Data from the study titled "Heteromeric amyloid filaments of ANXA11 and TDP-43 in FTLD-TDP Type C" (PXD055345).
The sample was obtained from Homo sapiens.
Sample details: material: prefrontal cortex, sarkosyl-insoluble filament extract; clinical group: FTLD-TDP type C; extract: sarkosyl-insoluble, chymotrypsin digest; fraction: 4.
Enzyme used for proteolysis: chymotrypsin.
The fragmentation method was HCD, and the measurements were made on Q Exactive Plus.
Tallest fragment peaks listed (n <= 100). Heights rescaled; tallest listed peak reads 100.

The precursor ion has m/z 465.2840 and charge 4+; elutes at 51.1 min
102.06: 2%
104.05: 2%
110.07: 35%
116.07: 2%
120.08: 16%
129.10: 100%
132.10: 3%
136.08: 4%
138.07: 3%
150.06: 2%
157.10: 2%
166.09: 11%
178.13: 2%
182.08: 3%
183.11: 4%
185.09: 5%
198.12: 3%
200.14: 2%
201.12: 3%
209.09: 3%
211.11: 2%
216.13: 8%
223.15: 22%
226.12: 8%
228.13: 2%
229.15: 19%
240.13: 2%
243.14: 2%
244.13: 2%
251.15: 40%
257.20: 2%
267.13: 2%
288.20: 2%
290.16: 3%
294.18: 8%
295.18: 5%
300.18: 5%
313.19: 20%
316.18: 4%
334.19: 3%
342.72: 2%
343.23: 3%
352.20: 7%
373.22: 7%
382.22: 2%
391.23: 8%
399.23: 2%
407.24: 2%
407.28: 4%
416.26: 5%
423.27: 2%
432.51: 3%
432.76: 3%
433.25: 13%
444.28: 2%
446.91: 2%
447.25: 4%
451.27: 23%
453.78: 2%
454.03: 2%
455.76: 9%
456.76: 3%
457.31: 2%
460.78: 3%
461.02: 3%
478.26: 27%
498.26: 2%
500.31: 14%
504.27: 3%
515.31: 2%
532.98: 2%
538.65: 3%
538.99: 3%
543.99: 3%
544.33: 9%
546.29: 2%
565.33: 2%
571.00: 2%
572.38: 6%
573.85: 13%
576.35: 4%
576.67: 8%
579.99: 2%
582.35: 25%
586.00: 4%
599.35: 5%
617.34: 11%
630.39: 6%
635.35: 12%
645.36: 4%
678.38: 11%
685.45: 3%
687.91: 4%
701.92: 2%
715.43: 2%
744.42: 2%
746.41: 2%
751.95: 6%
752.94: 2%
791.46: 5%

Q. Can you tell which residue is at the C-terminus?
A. L/I, leucine or isoleucine.

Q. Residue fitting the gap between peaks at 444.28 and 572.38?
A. The interval measures 128.10 and matches lysine (K), residue mass 128.09.

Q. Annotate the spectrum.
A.
132.10	y1
229.15	y2
316.18	y3
444.28	y4
572.38	y5
685.45	y6
343.23	y6^2
407.28	y7^2
500.31	y9^2
573.85	y10^2
630.39	y11^2
687.91	y12^2
751.95	y13^2
544.33	y14^3
582.35	y15^3
228.13	b2
599.35	b5
300.18	b5^2
543.99	b14^3
576.35	b15^3
565.33	y10-NH3^2
211.11	b2-NH3
200.14	a2
460.78	precursor-H2O^4
461.02	precursor-NH3^4
295.18	internal KSP-H2O
313.19	internal KSP
457.31	internal IKKS
102.06	immonium E
120.08	immonium F

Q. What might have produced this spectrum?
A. LNKKDLFGEKIKKSPL 0.99
Probable co-eluting peptide: HLTVPSKF (2+), giving y1 166.09, b2 251.15, y2 294.18, b3 352.20, b4 451.27, y4 478.26, b6 635.35, y6 678.38, y7 791.46